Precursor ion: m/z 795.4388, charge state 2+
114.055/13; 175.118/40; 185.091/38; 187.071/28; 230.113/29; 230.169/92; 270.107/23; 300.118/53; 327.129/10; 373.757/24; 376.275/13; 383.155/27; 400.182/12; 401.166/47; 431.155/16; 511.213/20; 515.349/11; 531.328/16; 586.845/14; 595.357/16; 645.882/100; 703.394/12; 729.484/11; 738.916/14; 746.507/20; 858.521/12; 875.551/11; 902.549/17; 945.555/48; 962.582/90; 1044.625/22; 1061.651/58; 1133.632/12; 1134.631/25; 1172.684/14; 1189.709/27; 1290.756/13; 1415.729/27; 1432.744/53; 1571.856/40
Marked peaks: 175.12 [y1], 746.51 [y4], 875.55 [y5], 962.58 [y6], 1061.65 [y7], 531.33 [y7(2+)], 1189.71 [y8], 595.36 [y8(2+)], 1290.76 [y9], 645.88 [y9(2+)], 703.39 [y10(2+)], 738.92 [y11(2+)], 114.06 [b1], 185.09 [b2], 300.12 [b3], 401.17 [b4], 515.35 [y2-NH3], 729.48 [y4-NH3], 858.52 [y5-NH3], 945.56 [y6-NH3], 1044.63 [y7-NH3], 1172.68 [y8-NH3], 586.85 [y8-NH3(2+)], 383.16 [b4-H2O], 511.21 [b5-H2O], 187.07 [int AD], 230.11 [int TQ], 230.17 [intact tag]
Proposed sequence: (+42.01)-AADTQVSETLK(+229.16)R, very strong
Modified residues: acetylation on the N-terminus and a TMT 6/10/11-plex tag on K11
Calculated monoisotopic mass: 1588.8623 Da
Mass error: +0.4 ppm
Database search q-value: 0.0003
From protein: Stalled ribosome sensor GCN1 (Gcn1, E9PVA8)
Order taken from the database: T9-K11

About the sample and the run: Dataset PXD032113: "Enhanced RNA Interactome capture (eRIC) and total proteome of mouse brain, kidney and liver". The sample derives from Mus musculus. Sample conditions: strain: C57BL/6J; genotype: wild type. Digested with trypsin. The instrument in this experiment was Orbitrap Fusion Lumos.